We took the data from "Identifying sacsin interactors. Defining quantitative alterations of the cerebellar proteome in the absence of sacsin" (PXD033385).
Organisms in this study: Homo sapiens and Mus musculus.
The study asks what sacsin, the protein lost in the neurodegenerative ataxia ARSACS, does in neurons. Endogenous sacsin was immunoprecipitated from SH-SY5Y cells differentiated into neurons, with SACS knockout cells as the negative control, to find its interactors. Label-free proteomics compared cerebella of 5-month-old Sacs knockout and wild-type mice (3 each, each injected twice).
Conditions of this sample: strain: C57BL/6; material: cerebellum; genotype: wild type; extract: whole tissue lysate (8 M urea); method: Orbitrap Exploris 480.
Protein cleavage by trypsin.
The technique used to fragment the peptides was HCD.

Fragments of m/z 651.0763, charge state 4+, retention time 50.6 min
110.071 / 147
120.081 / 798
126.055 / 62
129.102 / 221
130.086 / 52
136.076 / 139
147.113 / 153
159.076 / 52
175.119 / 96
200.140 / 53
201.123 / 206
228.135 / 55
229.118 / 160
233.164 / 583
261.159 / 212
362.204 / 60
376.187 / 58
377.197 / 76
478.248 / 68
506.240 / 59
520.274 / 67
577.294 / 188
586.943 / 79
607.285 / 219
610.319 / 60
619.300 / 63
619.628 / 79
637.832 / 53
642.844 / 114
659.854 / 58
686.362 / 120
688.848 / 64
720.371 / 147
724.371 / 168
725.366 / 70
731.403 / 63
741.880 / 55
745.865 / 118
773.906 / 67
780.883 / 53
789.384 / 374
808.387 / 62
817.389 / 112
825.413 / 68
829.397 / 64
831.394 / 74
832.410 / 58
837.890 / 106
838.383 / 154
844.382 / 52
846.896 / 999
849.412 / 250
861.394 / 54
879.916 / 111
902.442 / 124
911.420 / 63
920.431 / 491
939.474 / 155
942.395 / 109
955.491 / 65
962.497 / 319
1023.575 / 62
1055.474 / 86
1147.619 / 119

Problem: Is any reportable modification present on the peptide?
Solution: No, none.

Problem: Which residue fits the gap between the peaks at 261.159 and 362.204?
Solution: The interval measures 101.045 and matches threonine (T), residue mass 101.048.

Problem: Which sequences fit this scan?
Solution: {"VENILLHDRGHYVLCDFGSATNK": "99%"}

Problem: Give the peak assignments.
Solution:
147.113  y1
261.159  y2
362.204  y3
520.274  y5
577.294  y6
724.371  y7
942.395  y9
1055.474  y10
229.118  b2
1147.619  b10
642.844  b11^2
773.906  b13^2
939.474  b16^2
129.102  y1-H2O
130.086  y1-NH3
201.123  a2
110.071  imm. H
120.081  imm. F
136.076  imm. Y

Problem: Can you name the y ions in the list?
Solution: y1, y2, y3, y5, y6, y7, y9 and y10.